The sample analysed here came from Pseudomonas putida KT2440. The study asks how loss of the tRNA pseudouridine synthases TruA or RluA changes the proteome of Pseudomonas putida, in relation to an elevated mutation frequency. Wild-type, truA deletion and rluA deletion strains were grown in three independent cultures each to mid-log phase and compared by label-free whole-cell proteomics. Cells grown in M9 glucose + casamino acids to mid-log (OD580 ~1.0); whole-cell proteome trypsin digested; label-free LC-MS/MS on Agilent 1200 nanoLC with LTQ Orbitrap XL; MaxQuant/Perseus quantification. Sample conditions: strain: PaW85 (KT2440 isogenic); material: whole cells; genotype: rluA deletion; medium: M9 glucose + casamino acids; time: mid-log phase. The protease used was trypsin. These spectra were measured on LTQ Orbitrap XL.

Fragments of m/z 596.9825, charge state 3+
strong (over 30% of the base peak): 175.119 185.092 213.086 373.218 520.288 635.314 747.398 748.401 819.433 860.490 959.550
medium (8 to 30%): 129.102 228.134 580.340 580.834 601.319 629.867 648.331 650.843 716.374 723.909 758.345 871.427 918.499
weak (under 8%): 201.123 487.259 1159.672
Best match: SAC[+57.0215]QTPLIVALDFPTR
ID confidence: likely, 75%
Lower-ranked matches: SAC[+57.0215]QTPIIVALDFPTR, unlikely, 25%
Fragment ions, assuming the first: 175.119 -> y1 | 373.218 -> y3 | 520.288 -> y4 | 635.314 -> y5 | 748.401 -> y6 | 819.433 -> y7 | 918.499 -> y8 | 758.345 -> b7 | 871.427 -> b8